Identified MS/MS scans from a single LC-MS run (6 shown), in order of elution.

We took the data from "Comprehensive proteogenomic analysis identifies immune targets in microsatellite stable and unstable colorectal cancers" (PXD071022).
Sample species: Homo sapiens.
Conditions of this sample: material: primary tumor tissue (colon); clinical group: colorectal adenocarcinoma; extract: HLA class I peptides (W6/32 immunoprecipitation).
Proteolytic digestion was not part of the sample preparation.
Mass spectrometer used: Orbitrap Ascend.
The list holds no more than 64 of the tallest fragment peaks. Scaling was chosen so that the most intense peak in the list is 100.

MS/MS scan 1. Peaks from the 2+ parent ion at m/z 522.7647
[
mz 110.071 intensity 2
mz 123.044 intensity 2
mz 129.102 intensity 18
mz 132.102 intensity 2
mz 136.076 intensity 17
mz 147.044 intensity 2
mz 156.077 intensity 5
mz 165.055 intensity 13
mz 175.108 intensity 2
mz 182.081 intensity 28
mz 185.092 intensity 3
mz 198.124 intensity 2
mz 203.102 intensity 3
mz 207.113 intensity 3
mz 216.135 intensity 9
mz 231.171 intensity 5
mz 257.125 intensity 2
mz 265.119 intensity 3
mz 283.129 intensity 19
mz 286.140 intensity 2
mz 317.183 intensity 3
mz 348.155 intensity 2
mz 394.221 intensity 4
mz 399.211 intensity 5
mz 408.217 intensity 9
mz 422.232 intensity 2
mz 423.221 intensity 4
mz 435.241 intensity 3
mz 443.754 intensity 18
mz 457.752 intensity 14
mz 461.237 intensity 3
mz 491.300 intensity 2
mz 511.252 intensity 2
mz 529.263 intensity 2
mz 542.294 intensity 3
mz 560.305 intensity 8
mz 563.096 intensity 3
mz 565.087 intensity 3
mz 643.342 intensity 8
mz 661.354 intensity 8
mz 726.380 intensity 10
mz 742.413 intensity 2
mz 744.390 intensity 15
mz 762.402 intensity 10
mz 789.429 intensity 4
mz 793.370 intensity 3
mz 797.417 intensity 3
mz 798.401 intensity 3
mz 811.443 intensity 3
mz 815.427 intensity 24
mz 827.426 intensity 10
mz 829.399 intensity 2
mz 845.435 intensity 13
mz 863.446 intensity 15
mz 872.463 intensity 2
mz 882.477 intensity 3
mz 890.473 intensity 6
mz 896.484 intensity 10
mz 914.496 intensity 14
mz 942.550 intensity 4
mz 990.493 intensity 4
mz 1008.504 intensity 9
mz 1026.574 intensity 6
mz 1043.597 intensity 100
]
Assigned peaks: y1 +Y 182.081, y2 +T 283.129, y8 829.399, b2 +SK 216.135, b3 +T 317.183, b5 +GS 461.237, b6 +V 560.305, b7 +T 661.354, b8 +T 762.402, b9 +T 863.446, y2-H2O 265.119, b2-H2O 198.124, b6-H2O 542.294, b7-H2O 643.342, b8-H2O 744.390, b9-H2O 845.435, b9-H2O(2+) 423.221, immonium Y 136.076
Shortlist:
- SKTGSVTTTY, very strong, 99%
Calculated monoisotopic mass: 1043.5135 Da | Intensity explained: 32% | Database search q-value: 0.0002 | From protein: TGF-beta receptor type-1 (TGFBR1, P36897) | Species: Homo sapiens

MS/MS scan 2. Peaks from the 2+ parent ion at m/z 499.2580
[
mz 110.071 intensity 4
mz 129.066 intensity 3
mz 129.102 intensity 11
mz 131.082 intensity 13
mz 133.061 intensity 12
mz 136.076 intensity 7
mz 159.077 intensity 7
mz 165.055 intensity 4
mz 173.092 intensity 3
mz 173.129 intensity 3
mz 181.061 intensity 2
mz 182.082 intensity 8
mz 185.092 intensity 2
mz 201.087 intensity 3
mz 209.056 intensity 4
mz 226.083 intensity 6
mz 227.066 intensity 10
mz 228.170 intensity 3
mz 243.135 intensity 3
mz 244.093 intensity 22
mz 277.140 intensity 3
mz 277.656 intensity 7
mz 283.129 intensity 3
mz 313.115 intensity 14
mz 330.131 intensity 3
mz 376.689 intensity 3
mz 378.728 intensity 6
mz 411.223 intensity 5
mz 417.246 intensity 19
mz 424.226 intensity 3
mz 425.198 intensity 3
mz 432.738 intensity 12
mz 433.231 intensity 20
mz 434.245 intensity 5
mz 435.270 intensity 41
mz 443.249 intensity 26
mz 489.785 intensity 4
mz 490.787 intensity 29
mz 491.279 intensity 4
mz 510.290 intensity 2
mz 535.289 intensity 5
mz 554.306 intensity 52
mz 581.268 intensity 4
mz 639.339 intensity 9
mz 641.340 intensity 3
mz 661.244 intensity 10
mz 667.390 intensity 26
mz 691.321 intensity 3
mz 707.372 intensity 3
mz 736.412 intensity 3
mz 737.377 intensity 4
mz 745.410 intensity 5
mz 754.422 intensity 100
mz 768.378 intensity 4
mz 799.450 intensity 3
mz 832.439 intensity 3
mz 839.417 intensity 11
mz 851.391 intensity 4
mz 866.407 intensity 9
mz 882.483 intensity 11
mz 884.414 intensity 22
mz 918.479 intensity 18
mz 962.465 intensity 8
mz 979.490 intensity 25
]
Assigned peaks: y3 +REL 417.246, y4 +H 554.306, y4(2+) 277.656, y5 +L 667.390, y6 +S 754.422, y7 +Q 882.483, b2 +DQ 244.093, b5 +SLH 581.268, b6 +R 737.377, b7 +E 866.407, y2-H2O 243.135, y6-H2O 736.412, y7-H2O(2+) 432.738, y7-NH3(2+) 433.231, b2-H2O 226.083, b2-NH3 227.066, b3-H2O 313.115, b7-NH3(2+) 425.198, immonium H 110.071
Shortlist:
- DQSLHREL, very strong, 99%
Calculated monoisotopic mass: 996.4989 Da | Intensity explained: 48% | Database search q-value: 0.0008 | From protein: OTU domain-containing protein 1 (OTUD1, Q5VV17) | Species: Homo sapiens
Further peaks fit a co-eluting peptide: SAAEEVKTY, charge 2, m/z 499.25; its peaks: b2 159.077, y1 182.082, y2 283.129, y3 411.223, y4 510.290, y5 639.339, y6 768.378, y7 839.417

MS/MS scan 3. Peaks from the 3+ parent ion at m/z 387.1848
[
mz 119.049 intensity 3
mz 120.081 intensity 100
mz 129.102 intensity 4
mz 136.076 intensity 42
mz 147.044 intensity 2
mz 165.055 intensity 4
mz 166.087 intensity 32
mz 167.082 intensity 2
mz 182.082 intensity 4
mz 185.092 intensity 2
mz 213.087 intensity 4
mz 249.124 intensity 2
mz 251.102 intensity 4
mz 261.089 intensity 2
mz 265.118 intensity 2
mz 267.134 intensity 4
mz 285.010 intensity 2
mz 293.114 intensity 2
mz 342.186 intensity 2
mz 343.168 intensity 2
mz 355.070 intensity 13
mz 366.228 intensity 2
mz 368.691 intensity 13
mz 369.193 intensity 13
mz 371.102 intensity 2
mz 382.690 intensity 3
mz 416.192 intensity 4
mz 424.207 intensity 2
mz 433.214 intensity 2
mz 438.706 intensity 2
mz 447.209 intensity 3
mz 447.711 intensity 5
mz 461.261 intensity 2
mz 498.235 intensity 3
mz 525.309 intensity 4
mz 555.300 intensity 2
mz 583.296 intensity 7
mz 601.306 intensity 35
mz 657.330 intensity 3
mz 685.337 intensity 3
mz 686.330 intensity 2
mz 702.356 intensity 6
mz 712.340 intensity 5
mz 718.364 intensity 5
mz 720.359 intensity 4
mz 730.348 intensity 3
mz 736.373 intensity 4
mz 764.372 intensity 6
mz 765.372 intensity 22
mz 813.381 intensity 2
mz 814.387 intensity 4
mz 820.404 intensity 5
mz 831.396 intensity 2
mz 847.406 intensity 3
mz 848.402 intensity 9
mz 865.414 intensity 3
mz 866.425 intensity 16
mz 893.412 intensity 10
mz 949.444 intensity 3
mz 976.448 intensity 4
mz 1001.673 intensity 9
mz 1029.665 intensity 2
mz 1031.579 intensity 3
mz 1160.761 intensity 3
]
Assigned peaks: y1 +F 166.087, y2 +T 267.134, b6 601.306, b7 +Y 764.372, b7(2+) 382.690, b8 +E 893.412, b8(2+) 447.209, y2-H2O 249.124, b6-H2O 583.296, b9-H2O 976.448, a7 736.373, a8 865.414, internal YE-CO 265.118, internal YE 293.114, internal RGSD 416.192, immonium F 120.081, immonium Y 136.076
Shortlist:
- GKRGSDYETF, strong, 90%
Calculated monoisotopic mass: 1158.5306 Da | Intensity explained: 55% | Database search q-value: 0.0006 | From protein: All-trans-retinol 13,14-reductase (RETSAT, Q6NUM9) | Species: Homo sapiens

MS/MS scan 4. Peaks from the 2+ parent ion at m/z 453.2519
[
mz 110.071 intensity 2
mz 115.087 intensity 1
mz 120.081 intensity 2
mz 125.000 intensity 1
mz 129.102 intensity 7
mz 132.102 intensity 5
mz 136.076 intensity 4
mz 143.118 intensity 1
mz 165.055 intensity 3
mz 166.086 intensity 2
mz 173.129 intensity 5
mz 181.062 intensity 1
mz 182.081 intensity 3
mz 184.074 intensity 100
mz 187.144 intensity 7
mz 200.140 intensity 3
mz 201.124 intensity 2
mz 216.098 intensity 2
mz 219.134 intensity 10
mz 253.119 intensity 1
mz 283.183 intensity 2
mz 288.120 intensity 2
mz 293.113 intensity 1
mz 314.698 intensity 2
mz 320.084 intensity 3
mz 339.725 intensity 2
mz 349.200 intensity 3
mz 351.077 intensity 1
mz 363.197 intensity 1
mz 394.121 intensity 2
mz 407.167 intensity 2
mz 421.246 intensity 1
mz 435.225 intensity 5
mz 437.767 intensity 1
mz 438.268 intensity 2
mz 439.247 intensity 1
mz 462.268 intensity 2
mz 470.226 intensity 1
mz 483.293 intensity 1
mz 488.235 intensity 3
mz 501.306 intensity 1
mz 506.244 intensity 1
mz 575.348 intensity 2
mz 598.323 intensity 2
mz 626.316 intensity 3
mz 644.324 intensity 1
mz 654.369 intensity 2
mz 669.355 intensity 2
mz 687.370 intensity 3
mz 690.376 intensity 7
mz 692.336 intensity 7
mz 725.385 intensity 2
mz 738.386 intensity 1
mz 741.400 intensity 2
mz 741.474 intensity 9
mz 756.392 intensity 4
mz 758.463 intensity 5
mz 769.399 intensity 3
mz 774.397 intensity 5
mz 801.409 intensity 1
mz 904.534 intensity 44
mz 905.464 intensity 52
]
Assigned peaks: y1 +L 132.102, y2 +S 219.134, y5 +TGE 506.244, b2 +AK 200.140, b5 +SLT 501.306, b7 +GE 687.370, b8 +S 774.397, y2-H2O 201.124, y5-H2O 488.235, b5-H2O 483.293, b7-H2O 669.355, b8-H2O 756.392
Shortlist:
- AKSLTGESL, strong, 90%
Calculated monoisotopic mass: 904.4866 Da | Intensity explained: 11% | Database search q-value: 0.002 | From protein: Probable helicase with zinc finger domain (HELZ, P42694) | Species: Homo sapiens

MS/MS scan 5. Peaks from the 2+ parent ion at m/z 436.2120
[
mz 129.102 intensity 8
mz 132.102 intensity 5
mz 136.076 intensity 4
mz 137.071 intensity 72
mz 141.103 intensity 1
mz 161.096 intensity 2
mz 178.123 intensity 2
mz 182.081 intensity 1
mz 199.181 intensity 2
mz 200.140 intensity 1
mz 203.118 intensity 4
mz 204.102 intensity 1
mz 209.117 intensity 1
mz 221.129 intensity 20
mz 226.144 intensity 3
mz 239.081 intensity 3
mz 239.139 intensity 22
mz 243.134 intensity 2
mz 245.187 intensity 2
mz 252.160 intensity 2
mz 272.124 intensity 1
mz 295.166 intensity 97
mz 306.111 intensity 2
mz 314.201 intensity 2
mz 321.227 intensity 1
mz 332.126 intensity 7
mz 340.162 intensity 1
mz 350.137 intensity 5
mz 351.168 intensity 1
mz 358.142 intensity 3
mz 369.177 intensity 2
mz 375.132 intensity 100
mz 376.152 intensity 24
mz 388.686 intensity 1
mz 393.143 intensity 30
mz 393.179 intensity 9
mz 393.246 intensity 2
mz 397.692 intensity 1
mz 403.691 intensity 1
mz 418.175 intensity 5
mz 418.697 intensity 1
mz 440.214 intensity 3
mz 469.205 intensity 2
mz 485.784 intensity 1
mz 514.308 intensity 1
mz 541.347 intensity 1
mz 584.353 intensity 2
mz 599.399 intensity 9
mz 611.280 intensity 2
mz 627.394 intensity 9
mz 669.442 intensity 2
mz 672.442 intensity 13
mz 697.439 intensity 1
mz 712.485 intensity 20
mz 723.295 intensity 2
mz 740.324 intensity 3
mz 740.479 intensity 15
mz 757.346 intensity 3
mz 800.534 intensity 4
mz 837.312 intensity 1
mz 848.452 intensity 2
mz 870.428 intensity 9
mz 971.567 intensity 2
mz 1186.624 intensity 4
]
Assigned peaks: y1 +L 132.102, b3 +VGD 272.124, b4 +P 369.177, b5 +A 440.214, b7 +GN 611.280, b8 +E 740.324, y2-H2O 243.134, b4-H2O 351.168, b8-NH3 723.295, a2 129.102
Shortlist:
- VGDPAGNEL, strong, 90%
Calculated monoisotopic mass: 870.4083 Da | Intensity explained: 5% | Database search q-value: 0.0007 | From protein: tRNA-dihydrouridine(47) synthase [NAD(P)(+)]-like (DUS3L, Q96G46) | Species: Homo sapiens

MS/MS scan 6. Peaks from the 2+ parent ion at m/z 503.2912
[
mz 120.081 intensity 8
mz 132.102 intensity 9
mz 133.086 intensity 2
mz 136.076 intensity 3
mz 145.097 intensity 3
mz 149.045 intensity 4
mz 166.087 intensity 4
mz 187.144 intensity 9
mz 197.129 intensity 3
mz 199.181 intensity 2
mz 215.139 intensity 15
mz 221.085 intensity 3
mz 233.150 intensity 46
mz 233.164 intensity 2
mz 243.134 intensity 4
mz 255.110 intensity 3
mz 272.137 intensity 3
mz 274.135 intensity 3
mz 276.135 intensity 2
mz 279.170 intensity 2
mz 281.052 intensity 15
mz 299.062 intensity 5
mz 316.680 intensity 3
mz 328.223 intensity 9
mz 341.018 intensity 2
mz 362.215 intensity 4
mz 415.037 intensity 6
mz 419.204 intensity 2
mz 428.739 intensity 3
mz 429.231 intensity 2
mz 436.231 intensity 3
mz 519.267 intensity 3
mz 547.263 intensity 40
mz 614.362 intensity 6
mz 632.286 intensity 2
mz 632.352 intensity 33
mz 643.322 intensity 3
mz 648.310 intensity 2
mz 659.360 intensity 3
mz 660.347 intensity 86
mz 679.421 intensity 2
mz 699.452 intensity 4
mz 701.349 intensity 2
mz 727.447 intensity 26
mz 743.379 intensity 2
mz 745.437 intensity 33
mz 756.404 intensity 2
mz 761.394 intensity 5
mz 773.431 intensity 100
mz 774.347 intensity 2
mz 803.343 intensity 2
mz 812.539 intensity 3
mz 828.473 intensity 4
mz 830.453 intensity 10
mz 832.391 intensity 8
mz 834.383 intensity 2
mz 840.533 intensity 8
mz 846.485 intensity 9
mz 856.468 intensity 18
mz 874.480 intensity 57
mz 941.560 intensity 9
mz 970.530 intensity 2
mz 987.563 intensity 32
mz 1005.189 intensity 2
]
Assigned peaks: y1 +L 132.102, y2 +T 233.150, b2 +DR 272.137, b3 +F 419.204, b4 +Q 547.263, b4(2+) 274.135, b5 +I 660.347, b6 +L 773.431, b7 +T 874.480, y2-H2O 215.139, y3-H2O 328.223, b2-NH3 255.110, b5-NH3 643.322, b6-NH3 756.404, b7-H2O 856.468, b7-H2O(2+) 428.739, b7-NH3(2+) 429.231, a4 519.267, a5 632.352, a6 745.437, a7 846.485, internal FQ 276.135, immonium F 120.081
Shortlist:
- DRFQILTL, very strong, 99%
Calculated monoisotopic mass: 1004.5655 Da | Intensity explained: 69% | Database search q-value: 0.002